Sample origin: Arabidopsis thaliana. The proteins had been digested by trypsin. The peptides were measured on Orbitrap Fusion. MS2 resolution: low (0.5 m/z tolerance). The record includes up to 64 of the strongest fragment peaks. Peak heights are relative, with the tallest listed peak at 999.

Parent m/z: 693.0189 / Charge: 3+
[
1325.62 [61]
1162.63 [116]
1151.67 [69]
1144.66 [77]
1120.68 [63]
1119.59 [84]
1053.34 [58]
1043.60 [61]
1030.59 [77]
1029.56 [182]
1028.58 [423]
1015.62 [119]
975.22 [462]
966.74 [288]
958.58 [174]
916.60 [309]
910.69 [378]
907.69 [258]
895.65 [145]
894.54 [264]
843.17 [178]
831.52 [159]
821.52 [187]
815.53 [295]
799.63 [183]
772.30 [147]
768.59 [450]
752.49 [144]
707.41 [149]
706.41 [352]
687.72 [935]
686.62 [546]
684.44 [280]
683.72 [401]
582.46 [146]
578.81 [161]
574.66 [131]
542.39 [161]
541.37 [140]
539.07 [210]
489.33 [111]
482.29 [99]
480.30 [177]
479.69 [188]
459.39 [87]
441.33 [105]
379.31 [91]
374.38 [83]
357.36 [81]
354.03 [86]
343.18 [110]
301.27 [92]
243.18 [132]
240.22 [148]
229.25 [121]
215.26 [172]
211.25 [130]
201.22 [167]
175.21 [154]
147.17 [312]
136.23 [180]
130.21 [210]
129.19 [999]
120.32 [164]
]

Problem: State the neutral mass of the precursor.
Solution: From (m/z − 1.00728) × 3 we get 2076.035 Da.

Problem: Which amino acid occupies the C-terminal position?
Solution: Lysine, K.

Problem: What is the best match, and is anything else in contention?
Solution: KEGNLPLYGFHDPESFVK
P(correct): 0.99
Other contenders: -

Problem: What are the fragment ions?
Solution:
120.32 → F immonium
129.19 → y1-18
136.23 → Y immonium
147.17 → y1
215.26 → b4^2
229.25 → y2-17
240.22 → b2-18
354.03 → y6^2
480.30 → y4
542.39 → b5
686.62 → b12^2
706.41 → y6
707.41 → y6 13C
752.49 → b7
768.59 → y13^2
799.63 → b14^2
821.52 → y7
843.17 → b15^2
907.69 → b16-18^2
910.69 → y16^2
916.60 → b16^2
958.58 → y8
975.22 → y17^2
1119.59 → b10
1120.68 → b10 13C
1144.66 → y10-18
1162.63 → y10
1325.62 → y11

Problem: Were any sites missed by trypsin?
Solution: Yes: after K1 (1 in all).

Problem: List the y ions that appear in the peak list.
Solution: y1, y4, y6, y7, y8, y10, y11, y13, y16 and y17.

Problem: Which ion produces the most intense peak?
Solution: At m/z 129.19 the ion is y1-18, which denotes the last residue (K), charge 1+ after loss of water.